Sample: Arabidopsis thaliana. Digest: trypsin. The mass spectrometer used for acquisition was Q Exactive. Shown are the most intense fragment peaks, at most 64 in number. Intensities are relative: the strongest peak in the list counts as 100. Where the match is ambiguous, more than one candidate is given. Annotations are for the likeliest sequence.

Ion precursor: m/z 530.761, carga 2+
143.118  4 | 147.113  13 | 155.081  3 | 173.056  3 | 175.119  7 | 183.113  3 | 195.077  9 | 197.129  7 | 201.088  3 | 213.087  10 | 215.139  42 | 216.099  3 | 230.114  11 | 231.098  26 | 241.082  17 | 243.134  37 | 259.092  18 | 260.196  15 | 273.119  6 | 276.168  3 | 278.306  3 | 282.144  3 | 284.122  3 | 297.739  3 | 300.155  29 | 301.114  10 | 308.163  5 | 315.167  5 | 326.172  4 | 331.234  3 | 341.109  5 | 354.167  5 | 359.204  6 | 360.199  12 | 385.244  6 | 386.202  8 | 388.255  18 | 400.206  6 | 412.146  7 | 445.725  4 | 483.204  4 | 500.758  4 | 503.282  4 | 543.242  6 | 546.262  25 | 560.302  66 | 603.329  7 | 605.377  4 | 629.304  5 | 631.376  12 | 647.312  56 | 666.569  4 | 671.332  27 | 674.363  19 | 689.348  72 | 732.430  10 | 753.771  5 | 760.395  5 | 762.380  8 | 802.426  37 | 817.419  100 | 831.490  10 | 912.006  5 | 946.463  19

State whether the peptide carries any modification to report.
Nope.

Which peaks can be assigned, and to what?
147.113: y1
231.098: a2
241.082: b2-18
259.092: b2
260.196: y2
301.114: int(GDGA)
331.234: y3
354.167: b3-18
388.255: y4
483.204: b4-18
503.282: y5
560.302: y6
671.332: y7-18
689.348: y7
802.426: y8

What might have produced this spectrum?
EELEGDGAIK - 0.99
Looks chimeric with: LEGLTGEGQR, charge 2, m/z 530.27; its peaks: y1 175.119, b2 243.134, b3 300.155, y3 360.199, y5 546.262, y6 647.312, y7 760.395, y8 817.419, y9 946.463